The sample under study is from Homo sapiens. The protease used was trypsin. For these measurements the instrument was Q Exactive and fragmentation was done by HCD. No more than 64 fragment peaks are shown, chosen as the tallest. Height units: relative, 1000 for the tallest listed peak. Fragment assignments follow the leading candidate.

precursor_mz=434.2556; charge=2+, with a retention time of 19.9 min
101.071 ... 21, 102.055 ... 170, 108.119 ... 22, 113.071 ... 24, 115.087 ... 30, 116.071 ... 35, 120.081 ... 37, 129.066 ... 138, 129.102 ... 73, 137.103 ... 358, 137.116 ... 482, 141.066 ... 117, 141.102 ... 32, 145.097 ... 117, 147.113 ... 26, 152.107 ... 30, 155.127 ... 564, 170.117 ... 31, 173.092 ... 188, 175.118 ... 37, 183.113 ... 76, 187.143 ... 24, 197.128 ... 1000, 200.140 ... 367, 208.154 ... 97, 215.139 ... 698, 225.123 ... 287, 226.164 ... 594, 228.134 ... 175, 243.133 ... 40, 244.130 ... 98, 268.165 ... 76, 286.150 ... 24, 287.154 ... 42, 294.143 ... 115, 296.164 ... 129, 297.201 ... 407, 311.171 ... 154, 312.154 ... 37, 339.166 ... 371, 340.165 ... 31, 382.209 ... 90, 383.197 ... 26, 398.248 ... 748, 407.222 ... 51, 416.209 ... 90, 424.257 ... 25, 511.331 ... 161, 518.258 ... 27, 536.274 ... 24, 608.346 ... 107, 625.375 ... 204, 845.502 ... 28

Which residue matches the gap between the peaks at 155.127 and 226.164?
A residue mass of 71.037, that of alanine (A), matches the observed gap of 71.037.

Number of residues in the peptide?
A total of 8 residues.

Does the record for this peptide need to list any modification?
Yes, record a heavy SILAC label on K8.

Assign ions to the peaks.
155.127 is y1+ | 226.164 is y2+ | 297.201 is y3+ | 398.248 is y4+ | 511.331 is y5+ | 625.375 is y6+ | 243.133 is b2+ | 137.116 is y1-H2O+ | 208.154 is y2-H2O+ | 608.346 is y6-NH3+ | 225.123 is b2-H2O+ | 339.166 is b3-H2O+ | 102.055 is a1+ | 215.139 is a2+ | 145.097 is int. TA-CO | 173.092 is int. TA | 200.140 is int. LN-CO | 228.134 is int. LN | 244.130 is int. TAA

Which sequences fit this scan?
1. ELNITAAK(+8) (confidence 99%)

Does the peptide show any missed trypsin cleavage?
It has none.

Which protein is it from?
Small ribosomal subunit protein eS7 (RPS7, P62081), residues 42 to 49.

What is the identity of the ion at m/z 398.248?
m/z 398.248 = y4+; the last 4 residues (TAAK), charge 1+.

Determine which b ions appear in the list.
b2.